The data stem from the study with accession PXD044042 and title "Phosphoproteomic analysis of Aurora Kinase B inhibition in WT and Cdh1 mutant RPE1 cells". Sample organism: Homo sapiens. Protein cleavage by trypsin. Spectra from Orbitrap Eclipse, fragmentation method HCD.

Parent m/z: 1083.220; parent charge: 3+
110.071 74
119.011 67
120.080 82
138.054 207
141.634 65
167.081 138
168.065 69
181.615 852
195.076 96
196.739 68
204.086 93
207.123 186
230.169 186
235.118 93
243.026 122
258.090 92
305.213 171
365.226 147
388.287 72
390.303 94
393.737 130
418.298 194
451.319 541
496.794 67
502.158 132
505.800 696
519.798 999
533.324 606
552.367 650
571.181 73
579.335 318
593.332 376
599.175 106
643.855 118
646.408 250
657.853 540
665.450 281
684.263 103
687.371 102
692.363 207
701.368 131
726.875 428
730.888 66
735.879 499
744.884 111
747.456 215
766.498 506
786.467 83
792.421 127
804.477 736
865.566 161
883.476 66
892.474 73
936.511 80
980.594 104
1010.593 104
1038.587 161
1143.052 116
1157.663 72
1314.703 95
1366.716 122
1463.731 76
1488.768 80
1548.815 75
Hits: {"[TMTpro]-LDLTGPHFESSILS[Phospho]PC[Carbamidomethyl]EDVTLTK[TMTpro]": "40%", "[TMTpro]-LDLTGPHFESS[Phospho]ILSPC[Carbamidomethyl]EDVTLTK[TMTpro]": "35%", "[TMTpro]-LDLTGPHFES[Phospho]SILSPC[Carbamidomethyl]EDVTLTK[TMTpro]": "20%"}
The site of the modification is ambiguous.
From protein: Protein AHNAK2 (AHNAK2, Q8IVF2) | Residues: 4772-4794 | Taxon: Homo sapiens | Measured neutral mass: 3246.638 Da
Fragment annotation, assuming the first: 110.071 = immonium H; 120.080 = immonium F; 207.123 = internal PH-28; 235.118 = internal PH; 258.090 = internal PC[Carbamidomethyl]; 305.213 = whole tag; 390.303 = a1; 418.298 = b1; 451.319 = y1; 502.158 = internal PC[Carbamidomethyl]ED; 519.798 = b7^2; 533.324 = b2; 552.367 = y2; 593.332 = b8^2; 646.408 = b3; 657.853 = b9^2; 665.450 = y3; 692.363 = b10-18^2; 701.368 = b10^2; 735.879 = b11-18^2; 744.884 = b11^2; 747.456 = b4; 766.498 = y4; 786.467 = b5-18; 792.421 = b12-18^2; 804.477 = b5; 865.566 = y5; 892.474 = b14-98^2; 980.594 = y6; 1010.593 = a7; 1038.587 = b7; 1143.052 = b18-98^2; 1314.703 = b9; 1366.716 = y9; 1488.768 = b11; 1548.815 = y11-98